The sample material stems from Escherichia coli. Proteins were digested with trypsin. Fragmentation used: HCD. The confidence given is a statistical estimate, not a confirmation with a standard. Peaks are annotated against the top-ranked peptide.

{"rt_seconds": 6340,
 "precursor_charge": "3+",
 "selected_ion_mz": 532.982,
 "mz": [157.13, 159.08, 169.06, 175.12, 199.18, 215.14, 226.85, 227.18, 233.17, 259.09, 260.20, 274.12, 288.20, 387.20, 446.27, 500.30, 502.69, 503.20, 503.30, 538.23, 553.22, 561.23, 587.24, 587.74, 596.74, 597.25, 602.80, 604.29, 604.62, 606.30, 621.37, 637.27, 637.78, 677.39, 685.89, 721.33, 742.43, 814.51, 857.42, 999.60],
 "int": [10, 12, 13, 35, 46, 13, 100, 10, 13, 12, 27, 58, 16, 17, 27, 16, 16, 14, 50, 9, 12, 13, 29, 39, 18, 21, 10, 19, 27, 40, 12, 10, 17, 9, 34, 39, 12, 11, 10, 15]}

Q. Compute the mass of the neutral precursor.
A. Evaluating 3 × (m/z − 1.00728) gives 1595.924 Da.

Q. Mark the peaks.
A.
y1 +R 175.12
y2 +L 288.20
y7 814.51
y9 +GQ 999.60
y9^2+ 500.30
y11^2+ +EL 621.37
y12^2+ +E 685.89
y13^2+ +L 742.43
b2 +LL 227.18
a2 199.18

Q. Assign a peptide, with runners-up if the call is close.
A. LLEELGQVEKAVLR
Confidence: very high, 99%

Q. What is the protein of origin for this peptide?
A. Transcription antitermination protein NusB (nusB, P0A782), residues 73 to 86.

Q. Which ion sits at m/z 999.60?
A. The peak at m/z 999.60 is the ion y9, which here means the last 9 residues (GQVEKAVLR), charge 1+.